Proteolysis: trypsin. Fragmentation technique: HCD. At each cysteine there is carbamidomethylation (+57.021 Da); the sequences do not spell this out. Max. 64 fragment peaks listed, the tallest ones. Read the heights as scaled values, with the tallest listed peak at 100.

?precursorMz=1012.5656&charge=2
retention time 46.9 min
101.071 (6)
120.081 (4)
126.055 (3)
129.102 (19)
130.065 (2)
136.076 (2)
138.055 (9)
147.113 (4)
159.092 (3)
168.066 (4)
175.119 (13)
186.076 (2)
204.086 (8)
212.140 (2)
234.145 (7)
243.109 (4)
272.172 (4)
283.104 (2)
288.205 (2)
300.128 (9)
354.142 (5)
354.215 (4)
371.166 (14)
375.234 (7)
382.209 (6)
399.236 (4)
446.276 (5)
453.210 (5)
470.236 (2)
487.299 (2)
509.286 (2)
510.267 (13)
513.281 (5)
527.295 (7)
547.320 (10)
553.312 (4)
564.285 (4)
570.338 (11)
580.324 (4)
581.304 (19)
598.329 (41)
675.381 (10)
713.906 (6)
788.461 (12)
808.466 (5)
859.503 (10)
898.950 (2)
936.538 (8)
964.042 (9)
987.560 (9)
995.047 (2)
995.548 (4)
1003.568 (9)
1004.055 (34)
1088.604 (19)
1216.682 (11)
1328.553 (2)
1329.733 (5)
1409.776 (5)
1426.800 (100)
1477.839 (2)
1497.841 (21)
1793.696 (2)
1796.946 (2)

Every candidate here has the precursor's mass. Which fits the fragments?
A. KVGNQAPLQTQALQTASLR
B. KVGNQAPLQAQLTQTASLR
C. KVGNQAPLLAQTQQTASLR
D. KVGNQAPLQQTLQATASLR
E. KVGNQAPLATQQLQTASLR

KVGNQAPLQTQALQTASLR (A). Matched b and y ions stand at 22 for A, 20 for B, 17 for C, 19 for D and 18 for E.

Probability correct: 0.99
What each peak is: {"imm Q": 101.071, "y1": 175.119, "internal NQ": 243.109, "y2": 288.205, "internal GNQA": 371.166, "y3": 375.234, "b4-NH3": 382.209, "b4": 399.236, "y4": 446.276, "b5-H2O": 509.286, "b5-NH3": 510.267, "b5": 527.295, "y5": 547.320, "a6": 570.338, "b6-H2O": 580.324, "b6-NH3": 581.304, "b6": 598.329, "y6": 675.381, "y13 2+": 713.906, "y7": 788.461, "b8": 808.466, "y8": 859.503, "b9": 936.538, "y9": 987.560, "precursor-H2O 2+": 1003.568, "precursor-NH3 2+": 1004.055, "y10": 1088.604, "y11": 1216.682, "y12": 1329.733, "y13-NH3": 1409.776, "y13": 1426.800, "b14": 1477.839, "y14": 1497.841, "y17": 1796.946}